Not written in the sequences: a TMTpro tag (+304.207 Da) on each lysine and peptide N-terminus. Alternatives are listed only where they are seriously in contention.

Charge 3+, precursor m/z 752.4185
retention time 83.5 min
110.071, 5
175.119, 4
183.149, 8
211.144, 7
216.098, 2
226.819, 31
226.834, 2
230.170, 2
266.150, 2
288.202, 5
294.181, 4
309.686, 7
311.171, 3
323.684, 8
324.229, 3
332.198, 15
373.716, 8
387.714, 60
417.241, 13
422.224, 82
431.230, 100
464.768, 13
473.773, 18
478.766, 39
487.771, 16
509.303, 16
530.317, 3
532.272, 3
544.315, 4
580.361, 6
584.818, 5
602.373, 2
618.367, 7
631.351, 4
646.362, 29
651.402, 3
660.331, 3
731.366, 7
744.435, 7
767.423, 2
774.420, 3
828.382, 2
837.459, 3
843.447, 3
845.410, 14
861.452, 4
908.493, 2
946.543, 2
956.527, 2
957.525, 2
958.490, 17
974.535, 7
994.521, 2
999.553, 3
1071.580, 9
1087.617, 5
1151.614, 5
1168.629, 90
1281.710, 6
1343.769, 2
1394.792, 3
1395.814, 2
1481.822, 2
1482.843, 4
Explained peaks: H immonium 110.071; y1 175.119; internal-IP-CO 183.149; internal-IP 211.144; internal-QS 216.098; y2 288.202; b3^2 323.684; internal-LIP 324.229; b4^2 387.714; y3 417.241; b5-H2O^2 422.224; b5^2 431.230; b6-H2O^2 478.766; b6^2 487.771; b2 509.303; y4 532.272; b7^2 544.315; y10^2 584.818; a3 618.367; b3 646.362; y5 660.331; y6 731.366; b4 774.420; y7-NH3 828.382; b5-H2O 843.447; y7 845.410; b5 861.452; a6 946.543; b6-H2O 956.527; b6-H2O+i 957.525; y8 958.490; b6 974.535; y9 1071.580; b7 1087.617; y10 1168.629; y11 1281.710; y12 1394.792; y13 1481.822
Sequence: FGHQSLIPLLNAQDELR
Probability: 50%
Next best: FGHQSIIPLLNAQDELR 50%

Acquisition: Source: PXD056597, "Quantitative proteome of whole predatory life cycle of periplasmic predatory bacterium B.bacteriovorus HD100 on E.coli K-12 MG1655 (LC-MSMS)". The sample was prepared from Bdellovibrio bacteriovorus HD100. Experimental condition: strain: HD100 and K-12 MG1655; material: cell pellet; genotype: wild type; medium: Ca/HEPES buffer. Protein digestion was performed with trypsin. The measurements were made on Orbitrap Fusion Lumos.